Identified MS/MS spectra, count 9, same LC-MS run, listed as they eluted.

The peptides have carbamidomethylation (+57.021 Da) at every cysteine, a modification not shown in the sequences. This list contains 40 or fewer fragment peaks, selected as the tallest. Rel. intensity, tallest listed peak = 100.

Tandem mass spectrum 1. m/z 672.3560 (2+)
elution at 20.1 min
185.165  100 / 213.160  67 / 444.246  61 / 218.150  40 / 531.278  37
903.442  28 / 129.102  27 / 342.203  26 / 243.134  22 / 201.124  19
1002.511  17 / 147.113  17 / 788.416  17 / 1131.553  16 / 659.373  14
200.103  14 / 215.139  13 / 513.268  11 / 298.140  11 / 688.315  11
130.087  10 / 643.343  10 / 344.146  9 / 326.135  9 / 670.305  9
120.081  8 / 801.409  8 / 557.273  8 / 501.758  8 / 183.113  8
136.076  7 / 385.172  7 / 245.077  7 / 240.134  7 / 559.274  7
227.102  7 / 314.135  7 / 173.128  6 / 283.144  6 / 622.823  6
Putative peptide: VLEVDEKSPEAK
P(correct): 0.99
Labelled peaks: {"129.102": "y1-H2O", "130.087": "y1-NH3", "147.113": "y1", "185.165": "a2", "201.124": "y2-NH3", "213.160": "b2", "215.139": "int. LE-CO", "218.150": "y2", "227.102": "int. PE", "243.134": "int. LE", "245.077": "int. DE", "298.140": "int. PEA", "314.135": "int. SPE", "326.135": "int. EVD-H2O", "342.203": "b3", "344.146": "int. EVD", "385.172": "int. SPEA", "444.246": "y4", "501.758": "y9++", "513.268": "y5-H2O", "531.278": "y5", "557.273": "y10-H2O++", "622.823": "y11++", "659.373": "y6", "788.416": "y7", "903.442": "y8", "1002.511": "y9", "1131.553": "y10"}

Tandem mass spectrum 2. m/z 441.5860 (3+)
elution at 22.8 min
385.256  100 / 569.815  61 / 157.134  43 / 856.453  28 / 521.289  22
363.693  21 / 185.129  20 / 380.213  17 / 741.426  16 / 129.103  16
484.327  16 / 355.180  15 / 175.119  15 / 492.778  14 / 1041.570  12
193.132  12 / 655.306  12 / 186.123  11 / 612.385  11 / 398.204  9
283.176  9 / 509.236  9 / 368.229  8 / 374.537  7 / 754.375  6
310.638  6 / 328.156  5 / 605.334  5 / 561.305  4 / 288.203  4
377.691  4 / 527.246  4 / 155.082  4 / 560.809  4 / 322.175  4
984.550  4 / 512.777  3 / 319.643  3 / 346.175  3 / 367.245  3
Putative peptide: LAPGKDEQVPIR
P(correct): 0.99
Labelled peaks: {"155.082": "int. PG", "157.134": "a2", "175.119": "y1", "185.129": "b2", "186.123": "int. GK", "193.132": "y3++", "283.176": "int. PGK", "288.203": "y2", "367.245": "y3-H2O", "368.229": "y3-NH3", "380.213": "y10+++", "385.256": "y3", "398.204": "int. PGKD", "484.327": "y4", "492.778": "y8++", "512.777": "y9-NH3++", "521.289": "y9++", "527.246": "int. PGKDE", "560.809": "y10-H2O++", "561.305": "y10-NH3++", "569.815": "y10++", "605.334": "y11++", "612.385": "y5", "655.306": "int. PGKDEQ", "741.426": "y6", "856.453": "y7", "984.550": "y8", "1041.570": "y9"}

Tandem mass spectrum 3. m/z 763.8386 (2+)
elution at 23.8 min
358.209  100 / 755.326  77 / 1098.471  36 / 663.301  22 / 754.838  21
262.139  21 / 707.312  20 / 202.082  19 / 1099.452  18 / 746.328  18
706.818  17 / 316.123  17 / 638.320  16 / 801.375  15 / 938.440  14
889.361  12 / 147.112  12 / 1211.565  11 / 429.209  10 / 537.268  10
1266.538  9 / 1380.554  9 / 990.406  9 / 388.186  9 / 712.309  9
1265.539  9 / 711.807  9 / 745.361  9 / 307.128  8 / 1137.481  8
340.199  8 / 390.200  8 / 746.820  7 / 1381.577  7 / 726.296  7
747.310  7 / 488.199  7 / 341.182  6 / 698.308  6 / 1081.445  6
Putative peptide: NSNICHYTFQDK
P(correct): 0.99
Labelled peaks: {"147.112": "y1", "202.082": "b2", "262.139": "y2", "316.123": "b3", "390.200": "y3", "429.209": "b4", "537.268": "y4", "638.320": "y5", "663.301": "y10++", "698.308": "y11-NH3++", "706.818": "y11++", "726.296": "b6", "754.838": "precursor-H2O++", "755.326": "precursor-NH3++", "801.375": "y6", "889.361": "b7", "938.440": "y7", "990.406": "b8", "1081.445": "y8-NH3", "1098.471": "y8", "1137.481": "b9", "1211.565": "y9", "1265.539": "b10", "1266.538": "b10 M+1", "1380.554": "b11"}

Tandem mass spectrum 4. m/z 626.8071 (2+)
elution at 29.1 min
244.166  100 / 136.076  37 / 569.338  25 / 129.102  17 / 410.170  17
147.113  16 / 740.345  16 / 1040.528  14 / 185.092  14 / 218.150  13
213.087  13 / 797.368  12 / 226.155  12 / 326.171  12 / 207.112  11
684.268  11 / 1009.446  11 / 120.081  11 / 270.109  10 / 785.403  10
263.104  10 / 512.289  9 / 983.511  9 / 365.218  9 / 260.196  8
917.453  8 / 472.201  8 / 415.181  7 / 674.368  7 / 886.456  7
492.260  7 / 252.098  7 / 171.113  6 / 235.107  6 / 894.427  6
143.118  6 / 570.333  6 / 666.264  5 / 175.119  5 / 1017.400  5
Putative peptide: DPGPTTDPLDPK
P(correct): 0.99
Labelled peaks: {"129.102": "y1-H2O", "147.113": "y1", "185.092": "a2", "213.087": "b2", "226.155": "y2-H2O", "244.166": "y2", "252.098": "b3-H2O", "270.109": "b3", "326.171": "int. DPL", "415.181": "int. PTTD", "492.260": "y9++", "569.338": "y5", "666.264": "b7-H2O", "785.403": "y7", "886.456": "y8", "894.427": "b9", "983.511": "y9", "1009.446": "b10", "1040.528": "y10"}

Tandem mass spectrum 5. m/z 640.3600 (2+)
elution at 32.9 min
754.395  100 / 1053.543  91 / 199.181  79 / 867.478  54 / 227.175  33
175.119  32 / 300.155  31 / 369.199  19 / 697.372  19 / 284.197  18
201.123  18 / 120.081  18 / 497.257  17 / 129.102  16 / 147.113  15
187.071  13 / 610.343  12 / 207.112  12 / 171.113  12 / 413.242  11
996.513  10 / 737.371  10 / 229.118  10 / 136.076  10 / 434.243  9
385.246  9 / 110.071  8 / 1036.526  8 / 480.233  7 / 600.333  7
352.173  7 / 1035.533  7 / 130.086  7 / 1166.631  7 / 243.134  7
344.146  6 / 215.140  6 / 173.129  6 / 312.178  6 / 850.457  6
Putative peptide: LLGELGSLQGHR
P(correct): 0.99
Labelled peaks: {"110.071": "H immonium", "171.113": "int. LG", "173.129": "int. SL-CO", "175.119": "y1", "187.071": "int. GE", "199.181": "a2", "201.123": "int. SL", "215.140": "int. EL-CO", "227.175": "b2", "243.134": "int. EL", "284.197": "b3", "300.155": "int. LGE", "312.178": "y2", "352.173": "y3-NH3", "369.199": "y3", "385.246": "a4", "413.242": "b4", "434.243": "y8++", "480.233": "y4-NH3", "497.257": "y4", "610.343": "y5", "697.372": "y6", "737.371": "y7-NH3", "754.395": "y7", "850.457": "y8-NH3", "867.478": "y8", "996.513": "y9", "1035.533": "y10-H2O", "1036.526": "y10-NH3", "1053.543": "y10", "1166.631": "y11"}

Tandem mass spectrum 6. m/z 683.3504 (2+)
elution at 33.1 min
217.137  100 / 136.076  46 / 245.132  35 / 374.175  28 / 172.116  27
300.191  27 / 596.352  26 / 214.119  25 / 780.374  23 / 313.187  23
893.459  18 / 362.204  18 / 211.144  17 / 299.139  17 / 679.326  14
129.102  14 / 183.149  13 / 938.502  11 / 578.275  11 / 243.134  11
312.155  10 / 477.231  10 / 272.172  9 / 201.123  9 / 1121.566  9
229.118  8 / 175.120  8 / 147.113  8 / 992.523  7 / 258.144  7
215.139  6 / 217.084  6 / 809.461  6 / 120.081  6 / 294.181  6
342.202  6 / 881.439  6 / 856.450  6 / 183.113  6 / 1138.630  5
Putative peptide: MIEVLTTTDSQK
P(correct): 0.99
Labelled peaks: {"129.102": "y1-H2O", "147.113": "y1", "201.123": "int. EV-CO", "215.139": "int. LT", "217.084": "int. TD", "217.137": "a2", "229.118": "int. EV", "243.134": "int. IE", "245.132": "b2", "258.144": "y2-NH3", "342.202": "int. IEV", "362.204": "y3", "374.175": "b3", "477.231": "y4", "578.275": "y5", "679.326": "y6", "780.374": "y7", "893.459": "y8", "992.523": "y9", "1121.566": "y10"}

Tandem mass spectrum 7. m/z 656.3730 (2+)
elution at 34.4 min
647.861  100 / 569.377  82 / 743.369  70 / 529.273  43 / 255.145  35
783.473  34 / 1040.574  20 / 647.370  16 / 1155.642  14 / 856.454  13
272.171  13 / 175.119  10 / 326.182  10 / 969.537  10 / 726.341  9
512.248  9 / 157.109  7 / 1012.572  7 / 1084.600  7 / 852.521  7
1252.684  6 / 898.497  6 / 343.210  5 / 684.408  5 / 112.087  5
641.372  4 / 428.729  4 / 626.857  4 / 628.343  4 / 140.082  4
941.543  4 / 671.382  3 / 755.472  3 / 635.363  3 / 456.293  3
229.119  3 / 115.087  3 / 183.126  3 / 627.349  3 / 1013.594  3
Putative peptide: RASVDVDLLAPR
P(correct): 0.99
Labelled peaks: {"112.087": "R-NH3 immonium", "157.109": "y1-H2O", "175.119": "y1", "229.119": "int. DL", "255.145": "y2-NH3", "272.171": "y2", "326.182": "y3-NH3", "343.210": "y3", "428.729": "b8++", "456.293": "y4", "512.248": "b5-NH3", "529.273": "b5", "569.377": "y5", "628.343": "b6", "647.370": "precursor-H2O++", "647.861": "precursor-NH3++", "684.408": "y6", "726.341": "b7-NH3", "743.369": "b7", "783.473": "y7", "856.454": "b8", "898.497": "y8", "941.543": "a9", "969.537": "b9", "1040.574": "b10", "1084.600": "y10", "1155.642": "y11"}

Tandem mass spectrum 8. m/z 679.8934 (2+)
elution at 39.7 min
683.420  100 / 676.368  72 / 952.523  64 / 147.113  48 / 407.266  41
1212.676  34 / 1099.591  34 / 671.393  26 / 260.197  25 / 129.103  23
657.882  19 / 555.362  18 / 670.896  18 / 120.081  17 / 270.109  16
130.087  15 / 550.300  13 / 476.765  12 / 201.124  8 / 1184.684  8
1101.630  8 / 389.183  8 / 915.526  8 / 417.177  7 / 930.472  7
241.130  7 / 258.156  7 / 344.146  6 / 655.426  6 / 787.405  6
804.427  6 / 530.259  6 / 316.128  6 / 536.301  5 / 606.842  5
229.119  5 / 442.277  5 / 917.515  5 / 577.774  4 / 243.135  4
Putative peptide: TRALLQPGDFLK
P(correct): 0.99
Labelled peaks: {"120.081": "F immonium", "129.103": "y1-H2O", "130.087": "y1-NH3", "147.113": "y1", "241.130": "b2-NH3", "258.156": "b2", "260.197": "y2", "270.109": "int. PGD", "407.266": "y3", "417.177": "int. PGDF", "442.277": "b4", "476.765": "b9++", "530.259": "int. PGDFL", "550.300": "b10++", "555.362": "b5", "606.842": "b11++", "655.426": "a6", "670.896": "precursor-H2O++", "671.393": "precursor-H2O++ M+1", "676.368": "y6", "683.420": "b6", "787.405": "y7-NH3", "804.427": "y7", "917.515": "y8", "952.523": "b9", "1099.591": "b10", "1101.630": "y10", "1184.684": "a11", "1212.676": "b11"}

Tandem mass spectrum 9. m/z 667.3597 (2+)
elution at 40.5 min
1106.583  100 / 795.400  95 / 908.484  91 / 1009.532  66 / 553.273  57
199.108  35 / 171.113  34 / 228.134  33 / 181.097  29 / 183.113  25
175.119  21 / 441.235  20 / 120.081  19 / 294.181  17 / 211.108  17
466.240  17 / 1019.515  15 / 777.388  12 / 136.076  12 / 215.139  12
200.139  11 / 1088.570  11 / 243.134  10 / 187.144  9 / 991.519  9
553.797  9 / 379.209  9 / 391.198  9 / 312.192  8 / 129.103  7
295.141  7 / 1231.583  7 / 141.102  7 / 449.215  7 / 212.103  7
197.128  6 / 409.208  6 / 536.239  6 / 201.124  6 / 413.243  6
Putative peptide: INPTLELSSGFR
P(correct): 0.99
Labelled peaks: {"120.081": "F immonium", "171.113": "int. PT-CO", "175.119": "y1", "181.097": "int. PT-H2O", "183.113": "int. LS-H2O", "187.144": "int. TL-CO", "197.128": "int. TL-H2O", "199.108": "int. PT", "200.139": "a2", "201.124": "int. LS", "211.108": "b2-NH3", "212.103": "int. NP", "215.139": "int. TL", "228.134": "b2", "243.134": "int. LE", "294.181": "int. PTL-H2O", "312.192": "int. PTL", "379.209": "y3", "409.208": "b4-NH3", "441.235": "int. PTLE", "449.215": "y4-NH3", "466.240": "y4", "553.273": "y5", "553.797": "y10++", "777.388": "y7-H2O", "795.400": "y7", "908.484": "y8", "991.519": "y9-H2O", "1009.532": "y9", "1088.570": "y10-H2O", "1106.583": "y10"}

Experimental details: Recorded for this sample: run type: standard. The experiment used HCD for fragmentation. Material: synthetic peptides.